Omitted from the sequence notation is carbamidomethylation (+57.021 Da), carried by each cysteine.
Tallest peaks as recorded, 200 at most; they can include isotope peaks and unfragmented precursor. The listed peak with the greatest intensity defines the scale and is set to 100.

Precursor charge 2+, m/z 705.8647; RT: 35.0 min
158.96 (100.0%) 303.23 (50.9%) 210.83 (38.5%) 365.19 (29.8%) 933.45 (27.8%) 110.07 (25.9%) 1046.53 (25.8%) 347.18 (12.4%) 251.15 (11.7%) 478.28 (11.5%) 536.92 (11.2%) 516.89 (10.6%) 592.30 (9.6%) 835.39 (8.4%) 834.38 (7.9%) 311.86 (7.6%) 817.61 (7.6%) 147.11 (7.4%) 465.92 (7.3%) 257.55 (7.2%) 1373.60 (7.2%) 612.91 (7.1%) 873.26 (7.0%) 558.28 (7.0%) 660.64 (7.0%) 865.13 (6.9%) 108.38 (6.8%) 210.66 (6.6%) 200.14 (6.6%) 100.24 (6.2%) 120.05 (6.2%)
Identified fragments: 147.11 y1 | 834.38 y7 | 933.45 y8 | 1046.53 y9 | 592.30 y10++ | 365.19 b3 | 478.28 b4 | 347.18 b3-H2O | 200.14 a2 | 110.07 imm H | 835.39 y7 M+1
Likeliest peptide: NLHLVVDQTEDK
How sure: very likely
Formula: C60H99N17O22 | Theoretical neutral mass: 1409.7151 Da | Mass error: -0.1 ppm | Bonds covered: 5 of 11 | Protein: Slr0909 protein (slr0909, Q55375) | Protein positions: 276-287 | Precursor neutral mass: 1409.715 Da | Order not shown by the fragments: N1-L2, V6-D11

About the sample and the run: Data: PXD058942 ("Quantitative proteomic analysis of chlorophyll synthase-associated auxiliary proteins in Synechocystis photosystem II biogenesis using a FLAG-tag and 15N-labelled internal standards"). Biological source: Synechocystis sp. PCC 6803. Conditions of this sample: strain: FLAG-ChlG/ΔchlG/ΔhliC; genotype: FLAG-tagged ChlG, chlG deletion, hliC knockout; material: thylakoid membranes; treatment: high light (300 µmol photons m-2 s-1); time: 2 h high light; medium: BG11; extract: anti-FLAG pulldown of FLAG-ChlG complexes. Digestion was done with trypsin. Mass spectrometer: Q Exactive HF.